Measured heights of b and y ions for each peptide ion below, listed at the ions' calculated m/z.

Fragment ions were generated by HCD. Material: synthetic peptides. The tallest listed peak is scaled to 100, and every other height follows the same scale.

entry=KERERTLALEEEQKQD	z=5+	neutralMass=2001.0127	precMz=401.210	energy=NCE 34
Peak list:
134.04   23 y1
258.14   1 b2
262.10   4 y2
305.18   1 b7^3
328.86   8 b8^3
350.20   5 b5^2
366.55   5 b9^3
390.20   9 y3
400.72   16 b6^2
457.26   12 b7^2
492.78   100 b8^2
518.26   5 y4
538.28   5 b13^3
543.29   2 b4
545.26   6 y9^2
549.32   50 b9^2
613.85   40 b10^2
678.37   11 b11^2
742.89   2 b12^2

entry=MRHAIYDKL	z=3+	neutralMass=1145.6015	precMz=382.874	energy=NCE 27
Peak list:
132.10   29 y1
213.11   31 b3^2
248.63   29 b4^2
260.20   32 y2
288.15   28 b2
305.17   15 b5^2
375.22   19 y3
386.70   5 b6^2
425.21   83 b3
444.21   27 b7^2
496.24   100 b4
508.26   6 b8^2
538.29   46 y4
609.33   45 b5
651.37   8 y5
772.39   16 b6
887.42   37 b7

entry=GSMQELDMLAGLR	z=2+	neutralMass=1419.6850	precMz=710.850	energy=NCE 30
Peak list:
145.06   3 b2
175.12   15 y1
276.10   4 b3
288.20   4 y2
345.22   28 y3
404.16   7 b4
416.26   37 y4
529.35   27 y5
533.20   9 b5
573.30   1 y10^2
638.82   1 y11^2
646.29   2 b6
660.39   49 y6
682.34   3 y12^2
761.31   1 b7
775.41   95 y7
888.50   96 y8
892.35   1 b8
1017.54   100 y9
1145.60   31 y10
1276.64   1 y11

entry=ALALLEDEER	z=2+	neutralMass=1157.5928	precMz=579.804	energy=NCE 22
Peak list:
175.12   4 y1
185.13   72 b2
256.17   82 b3
304.16   5 y2
369.25   57 b4
395.68   6 y6^2
433.20   5 y3
452.22   9 y7^2
482.33   28 b5
487.74   32 y8^2
544.29   7 y9^2
548.23   24 y4
611.38   7 b6
677.27   85 y5
726.40   1 b7
790.36   100 y6
855.45   1 b8
903.44   43 y7
974.48   63 y8
984.49   1 b9
1087.56   1 y9

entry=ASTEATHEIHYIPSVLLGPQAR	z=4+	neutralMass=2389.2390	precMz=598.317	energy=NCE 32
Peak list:
159.08   5 b2
175.12   7 y1
236.14   21 y4^2
246.16   5 y2
264.65   8 y5^2
321.19   6 y6^2
374.21   8 y3
471.27   48 y4
528.29   100 y5
539.25   19 b10^2
620.78   33 b11^2
641.37   46 y6
677.33   58 b12^2
725.85   4 b13^2
754.46   6 y7
769.37   18 b14^2
818.90   12 b15^2
875.44   11 b16^2
940.44   6 b9
1077.50   3 b10
1240.56   7 b11
1353.64   17 b12

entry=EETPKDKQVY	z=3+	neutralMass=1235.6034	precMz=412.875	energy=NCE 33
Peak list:
182.08   100 y1
259.09   5 b2
281.15   12 y2
390.72   11 y6^2
409.21   2 y3
439.24   37 y7^2
489.77   10 y8^2
528.27   3 b9^2
537.30   4 y4
652.33   13 y5
780.43   16 y6
828.41   3 b7
877.48   4 y7

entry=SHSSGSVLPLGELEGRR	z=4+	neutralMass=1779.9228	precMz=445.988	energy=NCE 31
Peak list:
130.09   3 y3^3
175.12   10 y1
194.62   2 y3^2
225.10   8 b2
312.13   3 b3
315.69   4 y5^2
321.65   1 b7^2
342.86   15 y9^3
380.21   1 y6^2
388.24   3 y3
399.16   1 b4
408.72   16 y7^2
413.58   6 y11^3
456.18   3 b5
465.26   19 y8^2
483.26   1 b10^2
513.79   100 y9^2
517.28   1 y4
543.22   10 b6
570.33   5 y10^2
619.86   7 y11^2
630.37   2 y5
642.28   22 b7
663.38   1 y12^2
755.37   4 b8
759.41   1 y6
816.43   3 y7
929.52   1 y8